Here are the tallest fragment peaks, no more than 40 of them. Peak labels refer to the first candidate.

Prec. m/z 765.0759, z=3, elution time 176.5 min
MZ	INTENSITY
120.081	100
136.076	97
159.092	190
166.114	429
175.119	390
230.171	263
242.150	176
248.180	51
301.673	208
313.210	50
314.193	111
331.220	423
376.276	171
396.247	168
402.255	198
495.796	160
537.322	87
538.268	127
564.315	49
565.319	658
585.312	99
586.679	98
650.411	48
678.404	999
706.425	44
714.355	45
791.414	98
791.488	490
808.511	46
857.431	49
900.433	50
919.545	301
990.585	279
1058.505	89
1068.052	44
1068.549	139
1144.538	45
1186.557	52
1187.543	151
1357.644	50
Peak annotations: {"y1 +R": 175.119, "y2(2+) +R": 166.114, "y5(2+) +GVD": 301.673, "y9(2+)": 538.268, "b1 +(+229.16)-T": 331.220, "b2 +A": 402.255, "b3 +Y": 565.319, "b4 +I": 678.404, "b5 +L": 791.488, "b6 +Q": 919.545, "b7 +A": 990.585, "y2-H2O": 313.210, "y2-NH3": 314.193, "y5-NH3": 585.312, "y6-NH3": 714.355, "y7-NH3": 900.433, "y9-NH3": 1058.505, "y10-H2O": 1186.557, "y10-NH3": 1187.543, "y12-NH3": 1357.644, "a3": 537.322, "a4": 650.411, "int. LQ": 242.150, "imm(Y)": 136.076, "imm(W)": 159.092, "tag ion": 230.171}
Call: (+229.16)-TAYILQAVESAWEGVDRR
Confidence: confident
Other contenders: none
Mods: a TMT 6/10/11-plex tag on the N-terminus
Chemical formula: C99[13C]4H162N27[15N]O31
Matched intensity: 83%
Bonds covered: 11 of 17
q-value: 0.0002
Protein: Activating signal cointegrator 1 complex subunit 2 (ASCC2, Q9H1I8)
Residues the ladder does not order: V8-E9, S10-E13, G14-D16

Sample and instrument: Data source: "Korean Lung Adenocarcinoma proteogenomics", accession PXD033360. Source organism: Homo sapiens. The sample was digested using trypsin. Note that the data were acquired on Q Exactive with HCD fragmentation.